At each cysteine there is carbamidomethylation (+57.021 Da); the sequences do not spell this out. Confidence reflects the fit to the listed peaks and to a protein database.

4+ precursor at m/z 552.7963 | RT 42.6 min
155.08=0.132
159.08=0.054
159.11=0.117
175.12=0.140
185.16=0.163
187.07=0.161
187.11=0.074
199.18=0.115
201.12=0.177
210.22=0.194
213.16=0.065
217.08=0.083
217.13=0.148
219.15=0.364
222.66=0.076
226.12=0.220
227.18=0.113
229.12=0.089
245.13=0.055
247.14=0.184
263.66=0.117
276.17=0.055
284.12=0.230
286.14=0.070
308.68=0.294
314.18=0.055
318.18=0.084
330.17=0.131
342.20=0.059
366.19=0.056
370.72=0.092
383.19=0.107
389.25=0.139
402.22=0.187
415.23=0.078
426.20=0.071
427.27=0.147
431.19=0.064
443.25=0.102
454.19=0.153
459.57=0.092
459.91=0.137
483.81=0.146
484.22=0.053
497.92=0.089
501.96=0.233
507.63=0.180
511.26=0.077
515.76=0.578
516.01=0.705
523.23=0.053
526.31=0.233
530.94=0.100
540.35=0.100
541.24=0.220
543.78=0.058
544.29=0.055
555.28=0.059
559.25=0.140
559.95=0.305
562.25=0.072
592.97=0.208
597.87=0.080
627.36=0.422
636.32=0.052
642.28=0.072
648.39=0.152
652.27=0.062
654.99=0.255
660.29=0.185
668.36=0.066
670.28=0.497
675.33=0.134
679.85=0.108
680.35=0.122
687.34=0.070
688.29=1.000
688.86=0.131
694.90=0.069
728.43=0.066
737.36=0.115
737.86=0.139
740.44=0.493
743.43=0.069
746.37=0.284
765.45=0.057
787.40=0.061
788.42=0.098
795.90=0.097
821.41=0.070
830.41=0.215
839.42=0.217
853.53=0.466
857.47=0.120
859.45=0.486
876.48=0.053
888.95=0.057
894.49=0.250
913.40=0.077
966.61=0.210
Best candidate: ESREGEPQTDIIILTHITR
Confidence: 0.99
Mods: none; Formula: C94H158N28O33; Calculated mass: 2207.1546 Da; Mass error: +0.7 ppm; Cleavages seen: 14 of 18; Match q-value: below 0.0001; Source protein: Homoserine dehydrogenase (thrA, Q0K9F8); Protein's organism: Cupriavidus necator; Precursor neutral mass: 2207.156 Da
Fragment matches:
ion	m/z
b(6)	688.29
b(6)-H2O	670.28
y(6)	740.44
y(7)	853.53
y(5)	627.36
y(4)	526.31
internal-GEP	284.12
b(5)-H2O	541.24
y(8)	966.61
a(6)	660.29
y(13)^3+	507.63
y(11)^2+	648.39
y(7)^2+	427.27
y(8)^2+	483.81
y(1)	175.12
b(5)	559.25
y(3)	389.25
internal-TDI	330.17
y(4)^2+	263.66
internal-TDII	443.25
y(9)^2+	540.35
y(6)^2+	370.72
b(2)	217.08
y(10)^2+	597.87
b(8)	913.40
internal-PQTDII	668.36
internal-DII	342.20
internal-PQTDI	555.28
y(5)^2+	314.18
y(2)	276.17
b(4)-H2O	484.22

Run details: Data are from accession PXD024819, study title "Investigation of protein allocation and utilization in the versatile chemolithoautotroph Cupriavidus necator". Sampled organism(s): Cupriavidus necator H16. Sample details: strain: H16 (DSM 428); genome: GCA_000009285.2; material: whole cells; setting: chemostat steady state; medium: minimal medium, ammonium limitation (fructose carbon source); dilution rate: 0.25 per hour. The proteins underwent trypsin digestion. Fragmentation: HCD; instrument: Q Exactive HF.